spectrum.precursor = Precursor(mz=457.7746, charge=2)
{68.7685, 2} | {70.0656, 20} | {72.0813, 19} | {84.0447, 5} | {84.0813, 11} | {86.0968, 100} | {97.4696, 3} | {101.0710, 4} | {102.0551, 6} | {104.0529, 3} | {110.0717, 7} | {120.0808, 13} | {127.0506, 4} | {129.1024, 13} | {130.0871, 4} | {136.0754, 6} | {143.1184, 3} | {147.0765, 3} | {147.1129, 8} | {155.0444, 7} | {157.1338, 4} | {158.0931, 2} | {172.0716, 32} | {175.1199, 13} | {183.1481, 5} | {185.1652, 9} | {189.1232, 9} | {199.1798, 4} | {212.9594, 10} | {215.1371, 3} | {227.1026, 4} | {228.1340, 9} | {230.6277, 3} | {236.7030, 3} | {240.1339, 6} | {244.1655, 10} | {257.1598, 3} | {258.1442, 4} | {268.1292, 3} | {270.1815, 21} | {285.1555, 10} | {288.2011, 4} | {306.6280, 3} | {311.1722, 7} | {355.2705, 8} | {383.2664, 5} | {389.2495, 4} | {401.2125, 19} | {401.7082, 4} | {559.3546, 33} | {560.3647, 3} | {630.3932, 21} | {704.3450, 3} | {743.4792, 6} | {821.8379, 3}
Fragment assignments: y1 at 175.1199, y2 at 288.2011, y3 at 389.2495, y5 at 559.3546, y6 at 630.3932, y7 at 743.4792, b2 at 172.0716, b3 at 285.1555, y1-NH3 at 158.0931, b2-NH3 at 155.0444, b3-NH3 at 268.1292, a3 at 257.1598, internal LT at 215.1371, internal NL at 228.1340, immonium L/I at 86.0968
Possible sequences:
- GNLAGLTIR [high]
Theoretical neutral mass: 913.5345 Da
Mass error: +0.1 ppm
Matched intensity: 48%
Backbone bonds with an ion: 6 of 8
Observed mass: 913.535 Da
Stretches of unproven order: G1-N2, G5-L6

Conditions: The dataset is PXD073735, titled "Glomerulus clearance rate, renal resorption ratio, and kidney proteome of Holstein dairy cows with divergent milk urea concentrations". The material is from Bos taurus. Digestion enzyme: trypsin. Instrument = Q Exactive HF.